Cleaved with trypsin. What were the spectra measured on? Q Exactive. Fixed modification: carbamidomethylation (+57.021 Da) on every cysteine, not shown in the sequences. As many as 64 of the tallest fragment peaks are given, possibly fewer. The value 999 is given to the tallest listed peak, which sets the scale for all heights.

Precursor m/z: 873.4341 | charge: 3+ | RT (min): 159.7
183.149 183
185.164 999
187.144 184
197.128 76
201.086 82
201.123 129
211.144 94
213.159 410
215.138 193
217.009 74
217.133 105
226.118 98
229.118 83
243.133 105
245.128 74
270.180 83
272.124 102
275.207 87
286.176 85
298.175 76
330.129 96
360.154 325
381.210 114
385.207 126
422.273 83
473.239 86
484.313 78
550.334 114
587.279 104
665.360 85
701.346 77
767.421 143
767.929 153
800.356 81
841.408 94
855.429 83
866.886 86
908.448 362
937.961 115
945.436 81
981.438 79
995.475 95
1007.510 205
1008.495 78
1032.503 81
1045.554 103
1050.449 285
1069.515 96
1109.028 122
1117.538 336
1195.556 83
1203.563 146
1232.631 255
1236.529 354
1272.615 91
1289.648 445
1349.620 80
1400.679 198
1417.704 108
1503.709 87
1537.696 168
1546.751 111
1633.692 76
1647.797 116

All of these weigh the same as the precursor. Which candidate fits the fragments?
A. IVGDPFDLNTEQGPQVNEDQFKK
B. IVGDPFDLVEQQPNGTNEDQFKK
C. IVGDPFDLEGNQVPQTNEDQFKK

Answer: A

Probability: 99%
Fragment matches:
m/z 185.164: a2
m/z 201.123: internal-DL-CO
m/z 213.159: b2
m/z 217.133: internal-PF-CO
m/z 226.118: internal-PQ
m/z 229.118: internal-DL
m/z 245.128: internal-PF
m/z 270.180: b3
m/z 272.124: internal-VGD
m/z 275.207: y2
m/z 360.154: internal-DPF
m/z 385.207: b4
m/z 422.273: y3
m/z 473.239: internal-PFDL
m/z 550.334: y4
m/z 587.279: internal-PFDLN
m/z 665.360: y5
m/z 908.448: y7
m/z 937.961: y16^2+
m/z 995.475: y17^2+
m/z 1007.510: y8
m/z 1109.028: y19-NH3^2+
m/z 1117.538: y19^2+
m/z 1203.563: y21^2+
m/z 1232.631: y10
m/z 1272.615: y11-NH3
m/z 1289.648: y11
m/z 1400.679: y12-NH3
m/z 1417.704: y12
m/z 1546.751: y13
m/z 1647.797: y14